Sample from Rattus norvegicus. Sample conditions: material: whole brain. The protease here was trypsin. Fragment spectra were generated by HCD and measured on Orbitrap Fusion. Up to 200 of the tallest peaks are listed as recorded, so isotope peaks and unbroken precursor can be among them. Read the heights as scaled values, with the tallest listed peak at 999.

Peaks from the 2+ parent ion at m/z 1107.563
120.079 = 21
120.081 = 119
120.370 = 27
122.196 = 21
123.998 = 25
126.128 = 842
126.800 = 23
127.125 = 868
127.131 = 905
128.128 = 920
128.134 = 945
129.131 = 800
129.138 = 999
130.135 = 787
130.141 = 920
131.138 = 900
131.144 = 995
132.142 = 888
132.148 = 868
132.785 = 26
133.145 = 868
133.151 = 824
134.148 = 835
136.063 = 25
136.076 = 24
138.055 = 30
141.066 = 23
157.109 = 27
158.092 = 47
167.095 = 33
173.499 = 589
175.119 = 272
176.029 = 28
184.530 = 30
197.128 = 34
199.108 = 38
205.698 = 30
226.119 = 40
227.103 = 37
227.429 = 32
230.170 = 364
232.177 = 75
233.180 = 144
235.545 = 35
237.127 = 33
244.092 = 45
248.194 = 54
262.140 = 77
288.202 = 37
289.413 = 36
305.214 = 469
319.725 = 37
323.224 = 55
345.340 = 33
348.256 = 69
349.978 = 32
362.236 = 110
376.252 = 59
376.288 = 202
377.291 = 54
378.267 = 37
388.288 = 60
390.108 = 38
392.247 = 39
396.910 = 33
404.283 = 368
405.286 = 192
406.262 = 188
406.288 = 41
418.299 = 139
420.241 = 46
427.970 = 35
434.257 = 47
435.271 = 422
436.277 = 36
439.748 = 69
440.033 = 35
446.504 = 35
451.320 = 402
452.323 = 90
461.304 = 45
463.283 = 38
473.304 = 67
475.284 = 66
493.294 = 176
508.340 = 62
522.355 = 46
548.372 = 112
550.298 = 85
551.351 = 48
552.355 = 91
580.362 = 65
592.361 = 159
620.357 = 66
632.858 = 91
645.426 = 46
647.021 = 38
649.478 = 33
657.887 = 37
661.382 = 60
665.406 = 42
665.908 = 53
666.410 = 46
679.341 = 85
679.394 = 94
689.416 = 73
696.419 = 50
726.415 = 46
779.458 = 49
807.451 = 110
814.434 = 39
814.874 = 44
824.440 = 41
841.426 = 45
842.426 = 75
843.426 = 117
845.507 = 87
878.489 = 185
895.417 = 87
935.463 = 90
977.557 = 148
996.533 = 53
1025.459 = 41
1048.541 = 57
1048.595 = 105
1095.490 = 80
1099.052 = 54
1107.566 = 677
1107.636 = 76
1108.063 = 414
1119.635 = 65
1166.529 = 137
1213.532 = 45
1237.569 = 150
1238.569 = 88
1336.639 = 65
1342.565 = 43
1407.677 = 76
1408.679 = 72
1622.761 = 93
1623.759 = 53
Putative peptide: (tmtpro)-TSVSQAVAAAESEEDFLR
Confidence: confident, 99%
Mods: a TMTpro tag on the N-terminus
Formula: C88[13C]7H153N23[15N]2O35
Order taken from the database: A10-E11, S12-E13
Fragment matches: immonium F at 120.081 | tag reporter at 126.128 | tag reporter at 127.125 | tag reporter at 127.131 | tag reporter at 128.128 | tag reporter at 128.134 | tag reporter at 129.131 | tag reporter at 129.138 | tag reporter at 130.135 | tag reporter at 130.141 | tag reporter at 131.138 | tag reporter at 131.144 | tag reporter at 132.142 | tag reporter at 132.148 | tag reporter at 133.145 | tag reporter at 133.151 | tag reporter at 134.148 | y(1)-H2O at 157.109 | y(1)-NH3 at 158.092 | y(1) at 175.119 | y(2) at 288.202 | intact tag at 305.214 | a(1) at 378.267 | b(1) at 406.262 | y(3) at 435.271 | y(3) isotope at 436.277 | b(2)-H2O at 475.284 | b(2) at 493.294 | y(4) at 550.298 | b(3) at 592.361 | b(4)-H2O at 661.382 | y(5) at 679.341 | b(4) at 679.394 | a(5) at 779.458 | b(5) at 807.451 | b(6) at 878.489 | y(7) at 895.417 | b(7) at 977.557 | b(8) at 1048.595 | y(9) at 1095.490 | precursor-NH3++ at 1099.052 | precursor++ at 1107.566 | precursor++ isotope at 1108.063 | b(9) at 1119.635 | y(10) at 1166.529 | y(11) at 1237.569 | y(11) isotope at 1238.569 | y(12) at 1336.639 | y(13) at 1407.677 | y(13) isotope at 1408.679 | y(15) at 1622.761 | y(15) isotope at 1623.759